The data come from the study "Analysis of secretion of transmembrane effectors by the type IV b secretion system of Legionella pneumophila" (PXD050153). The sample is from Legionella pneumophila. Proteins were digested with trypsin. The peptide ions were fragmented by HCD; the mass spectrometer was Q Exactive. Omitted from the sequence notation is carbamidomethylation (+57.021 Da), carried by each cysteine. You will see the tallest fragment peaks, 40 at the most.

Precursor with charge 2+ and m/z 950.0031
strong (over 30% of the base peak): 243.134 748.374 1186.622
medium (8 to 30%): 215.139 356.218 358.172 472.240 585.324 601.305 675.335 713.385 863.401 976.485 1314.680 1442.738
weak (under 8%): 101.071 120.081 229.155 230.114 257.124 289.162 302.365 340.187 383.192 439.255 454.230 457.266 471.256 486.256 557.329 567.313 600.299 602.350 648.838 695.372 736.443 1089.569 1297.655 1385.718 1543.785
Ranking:
#1 VE(+14.02)ITGAQPILDFPNTGGR 0.90
Chemical formula: C84H135N23O27
Precursor mass error: +1.0 ppm
Intensity explained: 83%
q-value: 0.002
Taxon: Legionella pneumophila
Order taken from the database: V1-E2, P13-T15, G16-R18
Annotated peaks: 101.071 imm Q; 120.081 imm F; 215.139 a2; 230.114 int. TGA; 243.134 b2; 257.124 int. GAQ; 289.162 y3; 356.218 b3; 358.172 int. TGAQ; 439.255 b4-H2O; 457.266 b4; 557.329 a6; 567.313 b6-H2O; 585.324 b6; 601.305 y6; 648.838 y12-H2O++; 695.372 b7-H2O; 713.385 b7; 748.374 y7; 863.401 y8; 976.485 y9; 1089.569 y10; 1186.622 y11; 1297.655 y12-NH3; 1314.680 y12; 1385.718 y13; 1442.738 y14; 1543.785 y15